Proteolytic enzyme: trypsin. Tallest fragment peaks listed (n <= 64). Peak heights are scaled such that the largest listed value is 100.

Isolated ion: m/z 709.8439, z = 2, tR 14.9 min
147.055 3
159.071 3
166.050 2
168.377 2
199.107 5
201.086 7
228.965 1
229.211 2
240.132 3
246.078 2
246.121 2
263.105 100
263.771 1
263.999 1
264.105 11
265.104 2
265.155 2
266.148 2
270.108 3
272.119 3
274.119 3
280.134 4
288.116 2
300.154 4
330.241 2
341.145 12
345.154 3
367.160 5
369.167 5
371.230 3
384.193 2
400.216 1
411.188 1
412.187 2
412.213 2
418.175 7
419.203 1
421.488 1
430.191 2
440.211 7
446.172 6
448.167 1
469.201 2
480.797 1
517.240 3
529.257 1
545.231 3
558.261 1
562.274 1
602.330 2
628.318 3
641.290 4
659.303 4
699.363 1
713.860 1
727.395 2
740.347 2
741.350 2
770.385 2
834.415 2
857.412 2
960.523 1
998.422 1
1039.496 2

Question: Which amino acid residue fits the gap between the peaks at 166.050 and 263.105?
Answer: Peak-to-peak difference 97.055; matches proline (P), residue mass 97.053.

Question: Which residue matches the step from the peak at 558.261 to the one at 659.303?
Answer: Peak-to-peak difference 101.042; matches threonine (T), residue mass 101.048.

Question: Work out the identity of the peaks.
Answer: 166.050: y1 +M(ox); 263.105: y2 +P; 562.274: y5 +EAV; 159.071: b2 +GT; 288.116: b3 +E; 430.191: b5 +AA; 558.261: b7 +GA; 659.303: b8 +T; 857.412: b10 +VV; 199.107: y2-CH4SO; 270.108: b3-H2O; 341.145: b4-H2O; 412.187: b5-H2O; 469.201: b6-H2O; 641.290: b8-H2O; 740.347: b9-H2O; 1039.496: b12-H2O; 201.086: int EA; 272.119: int EAA; 300.154: int VEA; 371.230: int ATVV; 264.105: y2 iso1; 265.104: y2 iso2

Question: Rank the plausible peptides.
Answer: GTEAAGATVVEAVPM(ox)
Posterior probability: 0.95

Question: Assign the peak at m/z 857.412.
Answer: At m/z 857.412 the ion is b10, which denotes the first 10 residues (GTEAAGATVV), charge 1+.

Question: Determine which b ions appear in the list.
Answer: b2, b3, b5, b7, b8 and b10.

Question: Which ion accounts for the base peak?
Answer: It is y2 at m/z 263.105: the last 2 residues (PM), charge 1+.

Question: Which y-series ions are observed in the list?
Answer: y1, y2 and y5.